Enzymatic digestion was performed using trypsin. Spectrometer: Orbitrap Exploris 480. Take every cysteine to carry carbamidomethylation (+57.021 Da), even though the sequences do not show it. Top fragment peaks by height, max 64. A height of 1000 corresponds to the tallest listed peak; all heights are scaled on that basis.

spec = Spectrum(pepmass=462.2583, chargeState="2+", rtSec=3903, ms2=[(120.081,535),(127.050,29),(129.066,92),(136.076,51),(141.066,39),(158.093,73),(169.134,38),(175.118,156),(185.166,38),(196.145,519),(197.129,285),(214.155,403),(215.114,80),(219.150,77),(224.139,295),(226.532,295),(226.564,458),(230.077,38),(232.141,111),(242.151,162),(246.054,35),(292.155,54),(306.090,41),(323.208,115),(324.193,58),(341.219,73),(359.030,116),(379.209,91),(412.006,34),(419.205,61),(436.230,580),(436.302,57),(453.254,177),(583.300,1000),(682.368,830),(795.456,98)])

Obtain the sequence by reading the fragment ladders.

Precursor (2+) at m/z 462.2583: neutral mass 922.502 Da.

y series, reading in from the C-terminus, initial value water plus a proton (19.018):
y1 175.118: +156.100 = R
y2 232.141: +57.023 = G
y3 379.209: +147.068 = F
y4 436.230: +57.021 = G
y5 583.300: +147.070 = F
y6 682.368: +99.068 = V
y7 795.456: +113.088 = L/I
Whole peptide (MH+) minus the last y ion: 128.05 = Q

For the b series, read from the N-terminus and start from a proton (1.007):
b2 242.151: +241.144 = maybe L/I + Q; order not shown
b3 341.219: +99.068 = V

The peptide matched here is QLVFGFGR; its mass is calculated as 922.502 Da. These steps cannot tell L from I.

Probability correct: 99%
Fragment assignments:
imm(F)	120.081
y1-NH3	158.093
y1	175.118
a2	214.155
y2-NH3	215.114
b2-H2O	224.139
y2	232.141
b2	242.151
y5++	292.155
b3-H2O	323.208
b3-NH3	324.193
b3	341.219
y3	379.209
y4-NH3	419.205
y4	436.230
p-H2O++	453.254
y5	583.300
y6	682.368
y7	795.456